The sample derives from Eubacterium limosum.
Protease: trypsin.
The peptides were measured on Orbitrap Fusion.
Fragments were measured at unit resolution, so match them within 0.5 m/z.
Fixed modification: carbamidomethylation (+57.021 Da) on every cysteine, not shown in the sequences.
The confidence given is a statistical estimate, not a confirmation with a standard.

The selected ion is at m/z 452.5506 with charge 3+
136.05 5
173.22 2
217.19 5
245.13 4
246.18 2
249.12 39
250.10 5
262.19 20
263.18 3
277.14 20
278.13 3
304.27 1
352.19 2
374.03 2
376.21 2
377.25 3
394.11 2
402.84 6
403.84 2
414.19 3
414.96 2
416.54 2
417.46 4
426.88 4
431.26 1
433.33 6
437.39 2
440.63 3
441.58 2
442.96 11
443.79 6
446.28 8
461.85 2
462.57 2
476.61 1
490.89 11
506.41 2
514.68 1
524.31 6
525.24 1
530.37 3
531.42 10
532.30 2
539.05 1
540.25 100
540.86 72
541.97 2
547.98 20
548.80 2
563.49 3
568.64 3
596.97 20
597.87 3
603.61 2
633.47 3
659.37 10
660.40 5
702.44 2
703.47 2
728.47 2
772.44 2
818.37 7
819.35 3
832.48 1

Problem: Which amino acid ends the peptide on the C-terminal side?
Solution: Arginine [R].

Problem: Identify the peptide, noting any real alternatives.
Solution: YLVDHGFFDSR
Reliability: 99%
Competing matches: none close

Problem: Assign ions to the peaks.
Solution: 245.13 = y2-NH3, 249.12 = a2, 262.19 = y2, 277.14 = b2, 376.21 = b3, 377.25 = y3, 433.33 = y7(2+), 490.89 = y8(2+), 524.31 = y4, 525.24 = y4 13C, 531.42 = y9-H2O(2+), 540.25 = y9(2+), 547.98 = b9(2+), 596.97 = y10(2+)

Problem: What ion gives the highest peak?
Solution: m/z 540.25 = y9(2+); the last 9 residues (VDHGFFDSR), charge 2+.

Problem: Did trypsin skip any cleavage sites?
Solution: No site was missed.

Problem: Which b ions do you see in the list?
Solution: b2, b3 and b9.